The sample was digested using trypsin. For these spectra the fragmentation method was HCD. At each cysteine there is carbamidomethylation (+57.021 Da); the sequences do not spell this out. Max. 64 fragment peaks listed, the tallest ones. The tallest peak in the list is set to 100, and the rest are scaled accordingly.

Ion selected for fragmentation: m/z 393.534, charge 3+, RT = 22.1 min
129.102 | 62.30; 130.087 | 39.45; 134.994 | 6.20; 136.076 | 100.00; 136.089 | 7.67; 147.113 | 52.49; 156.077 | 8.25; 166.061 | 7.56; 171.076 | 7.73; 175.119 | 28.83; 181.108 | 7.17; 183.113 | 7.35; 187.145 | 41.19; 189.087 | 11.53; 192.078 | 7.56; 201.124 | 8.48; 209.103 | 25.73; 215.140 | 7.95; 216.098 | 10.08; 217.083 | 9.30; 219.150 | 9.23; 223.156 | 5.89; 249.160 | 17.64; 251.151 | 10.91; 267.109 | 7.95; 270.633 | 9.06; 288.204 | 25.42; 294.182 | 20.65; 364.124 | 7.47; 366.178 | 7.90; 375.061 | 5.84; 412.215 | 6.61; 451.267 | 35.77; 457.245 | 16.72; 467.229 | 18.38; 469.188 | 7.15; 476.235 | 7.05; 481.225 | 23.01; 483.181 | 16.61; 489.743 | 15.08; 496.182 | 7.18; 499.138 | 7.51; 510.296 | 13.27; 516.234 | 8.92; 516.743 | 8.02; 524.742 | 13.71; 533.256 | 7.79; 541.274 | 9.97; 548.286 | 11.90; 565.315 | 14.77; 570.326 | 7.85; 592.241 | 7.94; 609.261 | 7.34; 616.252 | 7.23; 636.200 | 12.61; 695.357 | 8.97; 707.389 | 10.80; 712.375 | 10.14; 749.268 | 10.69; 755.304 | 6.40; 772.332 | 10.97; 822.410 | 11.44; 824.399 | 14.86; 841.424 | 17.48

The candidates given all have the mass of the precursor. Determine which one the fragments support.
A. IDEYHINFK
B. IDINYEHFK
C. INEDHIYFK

INEDHIYFK (C). How many b and y ions does each candidate match? 4 for A, 4 for B and 10 for C.

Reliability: 99%
What each peak is: 147.11 y1+, 294.18 y2+, 457.25 y3+, 570.33 y4+, 707.39 y5+, 822.41 y6+, 476.24 y7++, 533.26 y8++, 609.26 b5+, 516.74 b8++, 129.10 y1-H2O+, 130.09 y1-NH3+, 467.23 y7-H2O++, 524.74 y8-NH3++, 592.24 b5-NH3+, 366.18 int. DHI, 496.18 int. NEDH, 136.08 immonium Y
Likely co-fragmented peptide: MAHEFNYIR [z=3] - 175.12 y1+, 288.20 y2+, 451.27 y3+, 469.19 b4+, 616.25 b5+, 712.38 y5+, 841.42 y6+